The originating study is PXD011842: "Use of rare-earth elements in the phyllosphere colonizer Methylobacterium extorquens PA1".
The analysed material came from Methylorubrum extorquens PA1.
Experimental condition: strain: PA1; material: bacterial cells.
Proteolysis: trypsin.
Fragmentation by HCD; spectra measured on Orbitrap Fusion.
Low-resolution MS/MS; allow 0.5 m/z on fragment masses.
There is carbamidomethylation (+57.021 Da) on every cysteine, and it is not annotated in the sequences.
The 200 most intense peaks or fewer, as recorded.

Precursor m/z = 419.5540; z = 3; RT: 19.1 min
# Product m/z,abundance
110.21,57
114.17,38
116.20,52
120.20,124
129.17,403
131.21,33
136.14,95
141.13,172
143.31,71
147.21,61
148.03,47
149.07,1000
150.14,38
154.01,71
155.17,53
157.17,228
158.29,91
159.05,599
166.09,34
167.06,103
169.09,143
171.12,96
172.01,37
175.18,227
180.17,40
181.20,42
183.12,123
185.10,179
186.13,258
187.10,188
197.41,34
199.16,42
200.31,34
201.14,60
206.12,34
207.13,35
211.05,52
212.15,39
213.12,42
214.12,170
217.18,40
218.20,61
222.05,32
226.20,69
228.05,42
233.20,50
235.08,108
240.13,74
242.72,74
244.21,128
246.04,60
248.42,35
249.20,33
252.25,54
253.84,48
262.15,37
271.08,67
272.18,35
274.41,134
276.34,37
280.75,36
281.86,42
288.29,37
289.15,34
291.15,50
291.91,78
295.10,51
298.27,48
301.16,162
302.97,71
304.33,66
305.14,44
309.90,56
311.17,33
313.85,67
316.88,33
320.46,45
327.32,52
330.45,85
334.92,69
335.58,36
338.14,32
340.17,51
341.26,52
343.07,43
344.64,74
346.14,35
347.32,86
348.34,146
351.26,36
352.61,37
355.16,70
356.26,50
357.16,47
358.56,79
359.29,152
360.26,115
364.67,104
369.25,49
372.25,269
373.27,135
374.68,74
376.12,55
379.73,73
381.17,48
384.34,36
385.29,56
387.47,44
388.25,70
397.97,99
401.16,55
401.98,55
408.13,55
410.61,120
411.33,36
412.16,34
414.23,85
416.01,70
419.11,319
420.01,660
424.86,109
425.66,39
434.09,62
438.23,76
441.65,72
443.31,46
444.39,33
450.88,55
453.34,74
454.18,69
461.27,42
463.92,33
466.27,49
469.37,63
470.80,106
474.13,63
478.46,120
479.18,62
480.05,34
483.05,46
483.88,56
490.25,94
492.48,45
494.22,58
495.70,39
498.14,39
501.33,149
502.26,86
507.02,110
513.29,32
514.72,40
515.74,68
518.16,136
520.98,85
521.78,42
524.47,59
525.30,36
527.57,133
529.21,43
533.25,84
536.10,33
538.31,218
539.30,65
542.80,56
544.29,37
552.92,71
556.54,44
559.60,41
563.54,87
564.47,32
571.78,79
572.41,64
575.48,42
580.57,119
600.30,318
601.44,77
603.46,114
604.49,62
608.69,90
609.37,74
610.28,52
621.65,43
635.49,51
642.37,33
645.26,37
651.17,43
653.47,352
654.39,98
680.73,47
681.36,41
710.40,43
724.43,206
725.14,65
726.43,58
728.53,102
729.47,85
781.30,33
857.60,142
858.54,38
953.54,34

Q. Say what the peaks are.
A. y1-H2O (129.17); a2 (159.05); b2-H2O (169.09); y2 (244.21); b3 or y3 (301.16); y7^2 (364.67); y4 (372.25); y5 (501.33); b5 (529.21); y6 (600.30); y6+i (601.44); y7 (728.53); y8 (857.60); y8+i (858.54)

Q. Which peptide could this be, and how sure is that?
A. {"DANVEKVEAGPK": "99%"}

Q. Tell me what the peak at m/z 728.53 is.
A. m/z 728.53 is assigned as y7, that is, the last 7 residues (KVEAGPK), charge 1+.

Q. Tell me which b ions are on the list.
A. b5.

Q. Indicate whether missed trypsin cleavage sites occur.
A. After K6; 1 in total.